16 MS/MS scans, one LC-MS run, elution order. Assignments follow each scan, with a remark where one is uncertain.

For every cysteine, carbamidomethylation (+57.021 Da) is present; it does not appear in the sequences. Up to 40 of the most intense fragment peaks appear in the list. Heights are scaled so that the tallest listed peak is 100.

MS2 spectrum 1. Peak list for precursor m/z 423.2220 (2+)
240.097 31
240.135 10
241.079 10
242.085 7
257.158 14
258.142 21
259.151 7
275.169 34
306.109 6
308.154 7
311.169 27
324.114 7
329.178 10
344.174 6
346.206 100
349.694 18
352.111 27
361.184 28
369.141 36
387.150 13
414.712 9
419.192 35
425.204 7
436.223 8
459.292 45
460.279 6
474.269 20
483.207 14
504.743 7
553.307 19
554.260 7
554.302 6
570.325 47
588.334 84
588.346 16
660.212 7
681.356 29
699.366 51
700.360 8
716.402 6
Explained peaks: 275.169 [y2 +QK]; 346.206 [y3 +A]; 459.292 [y4 +L]; 588.334 [y5 +E]; 716.402 [y6 +Q]; 387.150 [b3 +EQE]; 257.158 [y2-H2O]; 258.142 [y2-NH3]; 329.178 [y3-NH3]; 570.325 [y5-H2O]; 699.366 [y6-NH3]; 349.694 [y6-H2O^2+]; 240.097 [b2-H2O]; 241.079 [b2-NH3]; 369.141 [b3-H2O]; 483.207 [b4-NH3]; 414.712 [parent-NH3^2+]
Match: EQELAQK
How sure: confident, 99%
Modified residues: none; Precursor mass error: +0.5 ppm

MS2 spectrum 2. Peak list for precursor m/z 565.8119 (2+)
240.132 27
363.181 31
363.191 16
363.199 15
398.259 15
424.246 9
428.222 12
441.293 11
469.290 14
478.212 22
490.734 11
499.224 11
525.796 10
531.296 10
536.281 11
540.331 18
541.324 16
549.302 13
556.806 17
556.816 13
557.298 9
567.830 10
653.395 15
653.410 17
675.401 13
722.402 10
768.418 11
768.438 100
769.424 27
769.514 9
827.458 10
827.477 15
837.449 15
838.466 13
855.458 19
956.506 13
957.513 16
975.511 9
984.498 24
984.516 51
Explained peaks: 363.191 [y3 +SEK]; 478.212 [y4 +D]; 398.259 [b3 +RIQ]; 469.290 [b4 +A]; 540.331 [b5 +A]; 653.410 [b6 +L]; 768.438 [b7 +D]; 855.458 [b8 +S]; 984.516 [b9 +E]; 956.506 [y9-H2O]; 837.449 [b8-H2O]; 441.293 [a4]; 827.477 [a8]; 556.806 [parent-H2O^2+]; 557.298 [parent-NH3^2+]
Match: RIQAALDSEK
How sure: confident, 99%
Modified residues: none; Precursor mass error: +0.1 ppm

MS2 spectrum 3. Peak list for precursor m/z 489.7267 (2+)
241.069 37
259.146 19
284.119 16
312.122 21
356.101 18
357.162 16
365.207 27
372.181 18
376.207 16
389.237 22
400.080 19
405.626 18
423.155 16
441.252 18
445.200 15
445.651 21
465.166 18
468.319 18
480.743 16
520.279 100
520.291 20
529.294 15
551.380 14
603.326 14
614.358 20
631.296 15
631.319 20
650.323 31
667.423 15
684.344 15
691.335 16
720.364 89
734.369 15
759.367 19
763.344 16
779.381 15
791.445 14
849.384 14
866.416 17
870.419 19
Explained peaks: 389.237 [y3 +LEK]; 520.279 [y4 +M]; 720.364 [y6 +AE]; 631.319 [y5-H2O]; 312.122 [b3-H2O]
Match: EEAEMLEK
How sure: fairly confident, 90%
Modified residues: none; Precursor mass error: +1.3 ppm

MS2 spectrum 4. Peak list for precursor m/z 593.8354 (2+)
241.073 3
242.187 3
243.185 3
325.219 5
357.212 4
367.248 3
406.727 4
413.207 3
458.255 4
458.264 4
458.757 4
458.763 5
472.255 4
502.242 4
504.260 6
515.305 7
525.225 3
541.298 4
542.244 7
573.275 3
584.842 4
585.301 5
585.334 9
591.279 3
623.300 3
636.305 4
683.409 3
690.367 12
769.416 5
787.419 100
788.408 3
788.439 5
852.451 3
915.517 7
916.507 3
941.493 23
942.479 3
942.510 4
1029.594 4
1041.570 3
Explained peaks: 504.260 [y4]; 690.367 [y6 +VS]; 787.419 [y7 +P]; 915.517 [y8 +K]; 458.264 [y8^2+]; 683.409 [b7]; 406.727 [b8^2+ +E]; 941.493 [b9 +E]; 357.212 [y3-H2O]; 769.416 [y7-H2O]; 242.187 [int(LK)]; 542.244 [int(PVSEE)]
Match: ASLKPVSEEVK
How sure: confident, 99%
Modified residues: none; Precursor mass error: -3.6 ppm

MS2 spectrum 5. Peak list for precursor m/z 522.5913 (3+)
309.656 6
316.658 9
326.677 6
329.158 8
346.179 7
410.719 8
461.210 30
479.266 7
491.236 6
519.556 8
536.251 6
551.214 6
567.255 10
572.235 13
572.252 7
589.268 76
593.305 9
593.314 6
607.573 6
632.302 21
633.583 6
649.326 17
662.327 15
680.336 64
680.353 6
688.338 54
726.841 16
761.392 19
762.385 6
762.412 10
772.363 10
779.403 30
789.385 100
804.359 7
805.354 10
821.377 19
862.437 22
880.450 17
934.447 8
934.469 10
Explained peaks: 632.302 [y5]; 316.658 [y5^2+]; 804.359 [y7 +GD]; 567.255 [y10^2+ +ESL]; 726.841 [y12^2+ +YR]; 649.326 [b5]; 762.412 [b6 +L]; 934.469 [b8 +GD]
Match: IYRESLGDPEMQK
How sure: fairly confident, 90%
Modified residues: none; Precursor mass error: -2.2 ppm

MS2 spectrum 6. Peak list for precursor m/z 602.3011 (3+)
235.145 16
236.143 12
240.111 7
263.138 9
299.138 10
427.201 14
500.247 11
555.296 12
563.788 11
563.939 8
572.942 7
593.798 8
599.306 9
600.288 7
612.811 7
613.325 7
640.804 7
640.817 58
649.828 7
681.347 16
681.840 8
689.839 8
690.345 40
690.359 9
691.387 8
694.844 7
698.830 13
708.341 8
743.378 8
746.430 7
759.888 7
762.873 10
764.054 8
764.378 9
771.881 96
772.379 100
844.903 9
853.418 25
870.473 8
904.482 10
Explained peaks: 500.247 [y4]; 613.325 [y5 +I]; 870.473 [y8 +GSI]; 640.817 [y12^2+]; 690.345 [y13^2+ +V]; 771.881 [y14^2+ +Y]; 853.418 [y15^2+ +Y]; 263.138 [b2 +VY]; 681.347 [y13-H2O^2+]; 681.840 [y13-NH3^2+]; 762.873 [y14-H2O^2+]; 844.903 [y15-NH3^2+]; 235.145 [a2]; 772.379 [y14^2+ iso1]
Match: VYYVGDTHGSIIDTHK
How sure: fairly confident, 90%
Modified residues: none; Precursor mass error: +1.3 ppm

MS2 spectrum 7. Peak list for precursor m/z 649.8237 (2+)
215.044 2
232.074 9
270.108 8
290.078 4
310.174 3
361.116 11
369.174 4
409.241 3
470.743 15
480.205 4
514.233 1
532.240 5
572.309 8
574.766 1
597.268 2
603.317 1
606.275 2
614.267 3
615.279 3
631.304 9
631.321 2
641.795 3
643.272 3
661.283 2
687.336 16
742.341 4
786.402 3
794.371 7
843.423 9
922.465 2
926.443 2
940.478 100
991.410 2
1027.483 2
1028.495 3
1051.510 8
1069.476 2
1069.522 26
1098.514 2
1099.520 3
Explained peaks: 926.443 [y8]; 1027.483 [y9 +T]; 1098.514 [y10 +A]; 794.371 [b8]; 1099.520 [y10 iso1]
Match: SIATGYNSNIMK
How sure: fairly confident, 90%
Modified residues: none; Precursor mass error: -0.6 ppm
Likely also present: ACEPGVDYVYK, charge 2, m/z 650.80; its peaks: 232.074 [b2]; 310.174 [y2]; 361.116 [b3]; 572.309 [y4]; 687.336 [y5]; 786.402 [y6]; 843.423 [y7]; 940.478 [y8]; 1069.522 [y9]

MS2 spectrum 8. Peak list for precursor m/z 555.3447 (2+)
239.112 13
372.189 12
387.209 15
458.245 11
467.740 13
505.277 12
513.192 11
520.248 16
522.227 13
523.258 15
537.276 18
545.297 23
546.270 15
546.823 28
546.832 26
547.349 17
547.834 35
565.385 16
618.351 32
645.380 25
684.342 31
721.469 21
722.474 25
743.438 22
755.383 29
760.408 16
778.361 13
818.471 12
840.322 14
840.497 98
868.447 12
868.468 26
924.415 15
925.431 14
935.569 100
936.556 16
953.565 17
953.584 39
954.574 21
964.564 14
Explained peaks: 545.297 [y5]; 743.438 [y7 +VV]; 840.497 [y8 +P]; 953.584 [y9 +I]; 565.385 [b5]; 721.469 [b7 +GV]; 935.569 [b9 +VD]; 372.189 [y3-NH3]; 936.556 [y9-NH3]; 546.832 [parent-NH3^2+]
Match: RIPVVGVVDR
How sure: confident, 99%
Modified residues: none; Precursor mass error: +2.9 ppm

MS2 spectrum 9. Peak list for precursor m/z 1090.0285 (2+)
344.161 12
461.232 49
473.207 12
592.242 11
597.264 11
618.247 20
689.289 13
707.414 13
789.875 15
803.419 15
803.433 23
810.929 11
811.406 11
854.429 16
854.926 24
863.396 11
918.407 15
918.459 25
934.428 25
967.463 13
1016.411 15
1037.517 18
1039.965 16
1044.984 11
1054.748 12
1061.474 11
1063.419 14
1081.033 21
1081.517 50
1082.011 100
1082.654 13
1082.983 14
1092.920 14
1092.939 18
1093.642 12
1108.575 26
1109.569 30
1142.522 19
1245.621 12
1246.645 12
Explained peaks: 461.232 [y4]; 803.433 [y7 +TQI]; 1037.517 [y9 +AY]; 1108.575 [y10 +A]; 1245.621 [y11 +H]; 918.459 [y16^2+]; 344.161 [b3 +TNQ]; 473.207 [b4 +E]; 934.428 [b8]; 1142.522 [b10 +HA]; 618.247 [b5-H2O]; 689.289 [b6-H2O]; 1081.033 [parent-H2O^2+]; 1081.517 [parent-NH3^2+]; 1082.011 [parent-NH3^2+ iso1]; 1109.569 [y10 iso1]
Match: TNQEYANLHAAYTQIGQEK
How sure: fairly confident, 90%
Modified residues: none; Precursor mass error: +3.8 ppm

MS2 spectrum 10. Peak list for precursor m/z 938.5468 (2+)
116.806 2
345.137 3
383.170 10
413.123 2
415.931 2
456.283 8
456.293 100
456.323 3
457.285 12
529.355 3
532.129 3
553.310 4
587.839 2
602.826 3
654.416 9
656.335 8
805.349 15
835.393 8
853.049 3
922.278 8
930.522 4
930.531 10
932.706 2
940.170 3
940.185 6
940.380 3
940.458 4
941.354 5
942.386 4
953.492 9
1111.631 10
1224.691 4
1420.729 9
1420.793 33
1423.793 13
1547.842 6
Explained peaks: 456.293 [y4]; 654.416 [b7]; 1420.793 [b14]; 553.310 [y5-H2O]; 602.826 [y11-H2O^2+]; 1547.842 [y15-NH3]
Match: VVIIGATNRPNAVDPALR
How sure: tentative, 60%

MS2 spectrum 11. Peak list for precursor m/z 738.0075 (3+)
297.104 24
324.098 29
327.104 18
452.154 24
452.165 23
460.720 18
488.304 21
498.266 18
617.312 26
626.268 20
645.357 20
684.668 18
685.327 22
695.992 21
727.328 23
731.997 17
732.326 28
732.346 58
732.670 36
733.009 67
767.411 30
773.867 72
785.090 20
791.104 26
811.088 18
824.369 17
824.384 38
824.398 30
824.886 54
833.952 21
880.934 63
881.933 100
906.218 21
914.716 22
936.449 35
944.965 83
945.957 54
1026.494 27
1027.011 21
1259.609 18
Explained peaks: 488.304 [y4]; 773.867 [y13^2+]; 824.384 [y14^2+ +T]; 880.934 [y15^2+ +L]; 944.965 [y16^2+ +Q]; 1026.494 [y17^2+ +Y]; 684.668 [y17^3+]; 324.098 [b2 +CY]; 452.165 [b3 +Q]; 936.449 [y16-NH3^2+]; 731.997 [parent-H2O^3+]; 732.326 [parent-NH3^3+]; 824.886 [y14^2+ iso1]
Match: CYQLTDDGEREELDVELK
How sure: fairly confident, 90%
Modified residues: only the fixed ones; Precursor mass error: +0.2 ppm

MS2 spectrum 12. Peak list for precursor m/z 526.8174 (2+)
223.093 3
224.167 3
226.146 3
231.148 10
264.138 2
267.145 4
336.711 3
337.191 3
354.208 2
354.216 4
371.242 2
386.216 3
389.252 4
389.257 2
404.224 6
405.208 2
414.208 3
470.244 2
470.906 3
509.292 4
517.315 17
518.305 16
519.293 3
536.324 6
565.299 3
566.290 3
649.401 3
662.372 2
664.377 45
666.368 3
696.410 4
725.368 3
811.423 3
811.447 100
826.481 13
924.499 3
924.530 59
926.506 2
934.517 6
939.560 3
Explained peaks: 404.224 [y3 +QTR]; 517.315 [y4 +L]; 664.377 [y5 +F]; 811.447 [y6 +F]; 924.530 [y7 +L]; 389.257 [b3 +KLF]; 536.324 [b4 +F]; 649.401 [b5 +L]; 386.216 [y3-H2O]; 371.242 [b3-H2O]; 519.293 [b4-NH3]; 518.305 [parent-NH3^2+]
Match: KLFFLQTR
How sure: confident, 99%
Modified residues: none; Precursor mass error: +2.3 ppm

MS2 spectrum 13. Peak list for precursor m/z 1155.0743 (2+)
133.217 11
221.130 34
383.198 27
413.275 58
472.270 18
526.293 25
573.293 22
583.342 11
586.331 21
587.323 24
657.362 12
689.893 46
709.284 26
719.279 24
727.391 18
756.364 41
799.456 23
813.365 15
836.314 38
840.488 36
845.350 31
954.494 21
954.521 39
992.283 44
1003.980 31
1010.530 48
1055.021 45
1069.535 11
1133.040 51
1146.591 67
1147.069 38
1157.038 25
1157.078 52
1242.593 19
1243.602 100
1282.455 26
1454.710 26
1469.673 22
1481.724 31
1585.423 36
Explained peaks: 472.270 [y4]; 586.331 [y5 +N]; 1469.673 [y12]; 1055.021 [y18^2+]; 413.275 [b4]; 727.391 [b7 +QDA]; 840.488 [b8 +L]; 954.521 [b9 +N]; 1069.535 [b10 +D]; 1481.724 [b13 +PEW]
Match: SLIVQDALNDPEWNQNPDIK
How sure: fairly confident, 90%
Modified residues: none; Precursor mass error: +0.2 ppm

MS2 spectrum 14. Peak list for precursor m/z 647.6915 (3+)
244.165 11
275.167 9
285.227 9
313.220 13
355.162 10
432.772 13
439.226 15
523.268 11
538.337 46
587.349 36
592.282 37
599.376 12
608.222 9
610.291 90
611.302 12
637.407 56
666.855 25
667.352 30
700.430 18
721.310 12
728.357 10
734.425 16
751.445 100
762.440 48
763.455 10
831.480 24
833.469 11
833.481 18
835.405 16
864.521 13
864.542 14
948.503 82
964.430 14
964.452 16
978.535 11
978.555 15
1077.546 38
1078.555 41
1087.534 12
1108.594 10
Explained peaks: 244.165 [y2 +PK]; 599.376 [y5 +EIL]; 762.440 [y6 +Y]; 833.481 [y7 +A]; 948.503 [y8 +D]; 1077.546 [y9 +E]; 313.220 [b3 +KLA]; 538.337 [b5 +PQ]; 637.407 [b6 +V]; 751.445 [b7 +N]; 864.521 [b8 +I]; 432.772 [b8^2+]; 1108.594 [b10 +ED]; 734.425 [b7-NH3]; 285.227 [a3]; 439.226 [int(PQVN)]; 1078.555 [y9 iso1]
Match: KLAPQVNIEDAYEILPK
How sure: confident, 99%
Modified residues: none; Precursor mass error: -4.7 ppm

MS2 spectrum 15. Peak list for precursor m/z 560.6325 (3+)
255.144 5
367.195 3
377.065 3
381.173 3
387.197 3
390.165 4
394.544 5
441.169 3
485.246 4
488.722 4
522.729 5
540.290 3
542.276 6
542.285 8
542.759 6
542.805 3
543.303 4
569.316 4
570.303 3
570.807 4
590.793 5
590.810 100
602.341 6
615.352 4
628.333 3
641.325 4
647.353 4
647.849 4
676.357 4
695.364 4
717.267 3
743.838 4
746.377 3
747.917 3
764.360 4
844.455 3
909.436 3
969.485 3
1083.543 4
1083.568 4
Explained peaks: 540.290 [y4]; 1083.568 [y9]; 542.285 [y9^2+]; 590.810 [y10^2+ +P]; 647.353 [y11^2+ +L]; 969.485 [y8-NH3]; 485.246 [y8-NH3^2+]; 647.849 [y11^2+ iso1]
Match: SLWLPPEGIFLHDR
How sure: fairly confident, 90%
Modified residues: none; Precursor mass error: -4.4 ppm

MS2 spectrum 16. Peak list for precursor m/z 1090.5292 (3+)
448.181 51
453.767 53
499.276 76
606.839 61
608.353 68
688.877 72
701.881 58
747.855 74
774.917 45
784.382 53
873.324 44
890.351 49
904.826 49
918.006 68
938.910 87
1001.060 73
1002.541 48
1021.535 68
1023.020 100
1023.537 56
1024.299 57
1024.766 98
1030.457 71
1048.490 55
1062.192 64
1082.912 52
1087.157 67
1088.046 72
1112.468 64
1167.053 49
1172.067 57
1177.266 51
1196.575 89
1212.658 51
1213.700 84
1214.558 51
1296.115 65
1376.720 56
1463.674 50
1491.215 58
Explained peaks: 1002.541 [y9]; 606.839 [y11^2+ +PI]; 1463.674 [b15]; 1296.115 [y24-H2O^2+]
Match: GNLAAAYAAMDADIDCVTAYPITPQTTVVEK
How sure: tentative, 60%

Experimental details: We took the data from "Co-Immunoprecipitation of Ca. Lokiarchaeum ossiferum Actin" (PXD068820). Source species: Candidatus Lokiarchaeum ossiferum. Sample details: material: formaldehyde-crosslinked cell lysate; treatment: anti-Lokiactin antibody pull-down; extract: immunoprecipitation, on-bead digest. The protein sample was treated with trypsin for digestion. Instrument: timsTOF HT.